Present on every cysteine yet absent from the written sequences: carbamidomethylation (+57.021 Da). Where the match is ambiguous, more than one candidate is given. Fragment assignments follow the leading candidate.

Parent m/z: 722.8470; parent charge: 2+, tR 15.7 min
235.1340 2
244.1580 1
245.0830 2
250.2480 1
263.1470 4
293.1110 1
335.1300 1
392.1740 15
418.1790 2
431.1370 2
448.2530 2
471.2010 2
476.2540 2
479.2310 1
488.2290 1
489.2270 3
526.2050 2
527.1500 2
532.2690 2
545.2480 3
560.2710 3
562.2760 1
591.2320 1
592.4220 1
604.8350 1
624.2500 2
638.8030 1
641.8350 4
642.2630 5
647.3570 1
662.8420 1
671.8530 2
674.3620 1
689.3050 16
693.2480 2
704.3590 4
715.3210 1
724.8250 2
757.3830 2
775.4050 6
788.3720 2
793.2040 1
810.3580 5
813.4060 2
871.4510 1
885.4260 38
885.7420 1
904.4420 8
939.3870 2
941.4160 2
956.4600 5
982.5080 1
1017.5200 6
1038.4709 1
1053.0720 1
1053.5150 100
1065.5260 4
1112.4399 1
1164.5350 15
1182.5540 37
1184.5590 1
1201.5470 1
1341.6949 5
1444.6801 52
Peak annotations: 488.23 (y4), 545.25 (y5), 689.31 (y7), 788.37 (y8), 885.43 (y9), 956.46 (y10), 1053.52 (y11), 1182.55 (y12), 392.17 (b3), 489.23 (b4), 560.27 (b5), 813.41 (b8), 471.20 (y4-NH3), 1164.54 (y12-H2O), 532.27 (a5), 1444.68 (p)
Suggested sequence: YVEPAPVGSGEDPK
Confidence: 0.99
Competing matches: none found
Modified residues: none
Monoisotopic mass: 1443.6882 Da
Explained intensity: 73%
Backbone bonds with an ion: 9 of 13
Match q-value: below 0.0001
Source protein: Inorganic phosphate transport PHO88 (PDIGIT_LOCUS7078, A0A9W4XML6)
Residues: 67-80
Measured neutral mass: 1443.679 Da
Order not shown by the fragments: Y1-V2, E11-K14

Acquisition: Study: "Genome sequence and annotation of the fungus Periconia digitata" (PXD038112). organism=Periconia digitata. Sample details: strain: Y3 (CNCM I-4278); material: mycelium. The digesting enzyme was trypsin. Instrument | timsTOF Pro.